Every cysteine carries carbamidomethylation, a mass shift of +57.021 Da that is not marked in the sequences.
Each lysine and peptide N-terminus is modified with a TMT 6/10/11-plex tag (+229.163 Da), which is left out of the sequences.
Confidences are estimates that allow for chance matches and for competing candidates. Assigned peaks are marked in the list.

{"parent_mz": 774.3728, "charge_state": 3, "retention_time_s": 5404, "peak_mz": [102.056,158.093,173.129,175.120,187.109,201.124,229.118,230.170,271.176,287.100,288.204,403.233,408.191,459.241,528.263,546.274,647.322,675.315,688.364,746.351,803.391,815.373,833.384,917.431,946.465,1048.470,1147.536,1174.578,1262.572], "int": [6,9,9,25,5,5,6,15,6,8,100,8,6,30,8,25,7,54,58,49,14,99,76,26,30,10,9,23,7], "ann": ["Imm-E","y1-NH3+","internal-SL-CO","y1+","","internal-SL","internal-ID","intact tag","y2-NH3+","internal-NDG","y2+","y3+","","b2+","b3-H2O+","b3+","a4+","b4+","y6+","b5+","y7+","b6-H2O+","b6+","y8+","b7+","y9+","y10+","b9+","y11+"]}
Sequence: NDSEASLIDVMNDGVEDLR
Certainty: very strong, 99%
Also possible: nothing close
Modifications: only the fixed ones
Formula: C92[13C]4H158N25[15N]O38S
Calculated mass: 2320.1056 Da
Bonds covered: 15 of 18
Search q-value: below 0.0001
Protein: Glutathione S-transferase (gstp1.2, Q9DDU5)
Measured neutral mass: 2320.097 Da
Order not fixed by the main ion series: N1-D2, G14-E16

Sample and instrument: The sample analysed here came from Danio rerio. Conditions of this sample: material: testis; time: 21 days exposure. The sample was digested using trypsin. Instrument of acquisition: Q Exactive.